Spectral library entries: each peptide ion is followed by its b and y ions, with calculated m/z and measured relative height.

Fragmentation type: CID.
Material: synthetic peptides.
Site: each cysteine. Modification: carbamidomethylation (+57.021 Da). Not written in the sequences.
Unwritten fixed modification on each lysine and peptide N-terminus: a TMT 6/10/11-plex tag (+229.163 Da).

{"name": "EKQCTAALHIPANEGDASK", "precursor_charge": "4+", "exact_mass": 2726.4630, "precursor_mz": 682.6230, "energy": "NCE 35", "x": [359.213,376.276,463.308,475.243,499.946,510.762,534.345,537.641,541.628,553.307,559.288,569.992,575.311,588.826,593.671,615.830,624.345,628.654,631.685,649.372,671.340,674.700,693.707,706.393,716.471,732.049,740.901,749.416,755.728,776.420,784.739,790.426,805.958,811.939,835.436,890.003,947.024,949.479,1020.516,1117.569,1360.766], "height": [1.0,7.0,18.0,2.0,48.0,1.0,21.0,24.0,2.0,2.0,100.0,4.0,2.0,4.0,17.0,15.0,43.0,5.0,17.0,13.0,3.0,21.0,9.0,23.0,1.0,39.0,1.0,81.0,30.0,1.0,11.0,2.0,81.0,1.0,8.0,2.0,2.0,6.0,3.0,21.0,3.0], "assignment": ["b(1)","y(1)","y(2)","y(7)++","b(9)+++","y(8)++","y(3)","b(10)+++","y(14)+++","b(5)++","y(9)++","b(11)+++","y(15)+++","b(6)++","b(12)+++","y(10)++","b(7)++","y(16)+++","b(13)+++","y(4)","y(17)+++","b(14)+++","b(15)+++","y(5)","b(2)","b(16)+++","y(12)++","b(9)++","b(17)+++","y(13)++","b(18)+++","y(18)+++","b(10)++","y(14)++","y(6)","b(12)++","b(13)++","y(7)","y(8)","y(9)","b(8)"]}

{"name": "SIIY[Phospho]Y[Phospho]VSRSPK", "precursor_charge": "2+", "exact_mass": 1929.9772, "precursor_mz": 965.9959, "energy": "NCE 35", "x": [317.202,376.276,402.250,430.286,473.328,543.370,560.361,686.319,694.814,716.462,729.835,751.356,778.362,786.400,803.494,807.898,902.562,1029.430,1128.498,1145.592,1215.530,1371.631,1388.621,1458.663,1501.705,1555.716,1614.790], "height": [6.0,31.0,3.0,14.0,62.0,16.0,22.0,2.0,5.0,11.0,5.0,2.0,6.0,9.0,12.0,9.0,100.0,5.0,6.0,4.0,4.0,19.0,3.0,13.0,4.0,9.0,3.0], "assignment": ["b(1)","y(1)","y(5)++","b(2)","y(2)","b(3)","y(3)","b(8)++","y(8)++","y(4)","b(9)++","y(9)++","b(10)++","b(4)","y(5)","y(10)++","y(6)","b(5)","b(6)","y(7)","b(7)","b(8)","y(8)","b(9)","y(9)","b(10)","y(10)"]}

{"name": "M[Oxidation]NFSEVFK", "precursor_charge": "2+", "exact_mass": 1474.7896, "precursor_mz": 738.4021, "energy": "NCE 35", "x": [376.276,377.206,491.249,523.344,622.413,638.317,725.349,751.455,838.487,854.392,953.460,985.556,1099.599,1100.528], "height": [92.0,37.0,13.0,91.0,100.0,41.0,14.0,35.0,76.0,60.0,44.0,48.0,61.0,85.0], "assignment": ["y(1)","b(1)","b(2)","y(2)","y(3)","b(3)","b(4)","y(4)","y(5)","b(5)","b(6)","y(6)","y(7)","b(7)"]}

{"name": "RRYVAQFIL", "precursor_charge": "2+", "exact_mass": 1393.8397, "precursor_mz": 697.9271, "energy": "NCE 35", "x": [245.186,386.271,402.756,438.274,502.304,520.313,542.372,575.838,632.380,690.419,705.436,804.504,853.482,875.541,1003.600,1009.583,1150.668], "height": [1.0,5.0,3.0,6.0,26.0,1.0,7.0,38.0,100.0,73.0,1.0,2.0,1.0,2.0,1.0,12.0,2.0], "assignment": ["y(2)","b(1)","b(4)++","b(5)++","b(6)++","y(4)","b(2)","b(7)++","b(8)++","y(6)","b(3)","b(4)","y(7)","b(5)","b(6)","y(8)","b(7)"]}

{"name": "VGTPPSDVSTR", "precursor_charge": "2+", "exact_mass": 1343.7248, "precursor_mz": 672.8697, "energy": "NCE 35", "x": [276.167,329.239,363.199,386.260,462.267,487.308,577.294,761.379,768.445,858.432,883.472,959.479,982.541,1016.501,1069.573,1170.620], "height": [1.0,16.0,3.0,15.0,100.0,52.0,2.0,5.0,3.0,65.0,84.0,6.0,9.0,37.0,5.0,5.0], "assignment": ["y(2)","b(1)","y(3)","b(2)","y(4)","b(3)","y(5)","y(7)","b(6)","y(8)","b(7)","y(9)","b(8)","y(10)","b(9)","b(10)"]}

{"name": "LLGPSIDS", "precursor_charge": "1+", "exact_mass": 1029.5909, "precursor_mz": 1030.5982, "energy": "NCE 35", "x": [343.254,456.338,513.360,518.246,575.267,610.413,688.351,697.445,810.529,925.556], "height": [12.0,25.0,18.0,3.0,2.0,1.0,7.0,13.0,19.0,100.0], "assignment": ["b(1)","b(2)","b(3)","y(5)","y(6)","b(4)","y(7)","b(5)","b(6)","b(7)"]}

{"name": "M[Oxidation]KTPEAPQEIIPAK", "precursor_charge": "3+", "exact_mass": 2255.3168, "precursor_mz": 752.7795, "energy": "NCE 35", "x": [272.686,329.228,376.276,377.206,418.259,447.313,531.307,544.366,562.847,566.825,598.366,615.352,657.450,679.381,734.464,770.534,800.444,835.511,856.987,899.576,941.031,1027.635,1061.607,1124.688,1132.644,1195.725], "height": [2.0,1.0,18.0,4.0,3.0,4.0,12.0,100.0,5.0,17.0,2.0,3.0,24.0,10.0,15.0,8.0,79.0,3.0,85.0,7.0,3.0,2.0,3.0,6.0,11.0,4.0], "assignment": ["y(3)++","y(4)++","y(1)","b(1)","b(3)++","y(2)","b(5)++","y(3)","y(8)++","b(6)++","y(9)++","b(7)++","y(4)","b(8)++","b(2)","y(5)","b(10)++","b(3)","b(11)++","y(6)","b(13)++","y(7)","b(5)","y(8)","b(6)","y(9)"]}

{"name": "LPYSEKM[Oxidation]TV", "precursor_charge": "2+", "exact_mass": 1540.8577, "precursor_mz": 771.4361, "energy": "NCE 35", "x": [343.254,440.307,588.855,600.313,603.370,662.373,690.402,712.897,723.427,819.445,852.470,939.502,1102.565,1199.618,1323.738], "height": [78.0,2.0,13.0,21.0,4.0,13.0,17.0,16.0,9.0,13.0,3.0,6.0,3.0,100.0,4.0], "assignment": ["b(1)","b(2)","b(6)++","y(8)++","b(3)","b(7)++","b(4)","b(8)++","y(4)","b(5)","y(5)","y(6)","y(7)","y(8)","b(7)"]}

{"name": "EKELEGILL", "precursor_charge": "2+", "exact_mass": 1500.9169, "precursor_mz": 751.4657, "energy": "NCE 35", "x": [359.213,479.802,544.334,572.363,572.834,629.376,685.918,845.513,958.597,1087.640,1143.719,1144.661,1257.745], "height": [1.0,6.0,28.0,4.0,68.0,89.0,100.0,2.0,2.0,2.0,2.0,4.0,4.0], "assignment": ["b(1)","b(4)++","y(5)","y(8)++","b(6)++","b(7)++","b(8)++","b(3)","b(4)","b(5)","y(8)","b(6)","b(7)"]}

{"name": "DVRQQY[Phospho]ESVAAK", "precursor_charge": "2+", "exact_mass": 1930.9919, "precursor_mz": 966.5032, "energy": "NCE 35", "x": [345.197,376.276,444.266,447.313,518.350,550.260,600.367,617.418,704.450,728.425,743.350,744.874,778.869,794.408,833.493,856.484,1076.523,1204.581,1228.556,1315.588,1414.656,1485.694,1556.731,1587.809], "height": [6.0,9.0,1.0,6.0,9.0,1.0,3.0,2.0,7.0,2.0,1.0,6.0,3.0,100.0,5.0,4.0,2.0,1.0,4.0,6.0,4.0,4.0,5.0,7.0], "assignment": ["b(1)","y(1)","b(2)","y(2)","y(3)","b(6)++","b(3)","y(4)","y(5)","b(4)","b(10)++","y(10)++","b(11)++","y(11)++","y(6)","b(5)","y(7)","y(8)","b(7)","b(8)","b(9)","b(10)","b(11)","y(11)"]}

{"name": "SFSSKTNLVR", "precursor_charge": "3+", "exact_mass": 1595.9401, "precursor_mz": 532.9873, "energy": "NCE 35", "x": [175.119,274.187,317.202,387.271,464.271,480.314,498.300,501.314,548.824,551.303,567.346,602.362,605.845,640.880,662.387,711.922], "height": [15.0,1.0,4.0,2.0,4.0,2.0,15.0,5.0,7.0,2.0,6.0,4.0,65.0,11.0,100.0,69.0], "assignment": ["y(1)","y(2)","b(1)","y(3)","b(2)","y(6)++","b(5)++","y(4)","b(6)++","b(3)","y(8)++","y(5)","b(7)++","y(9)++","b(8)++","b(9)++"]}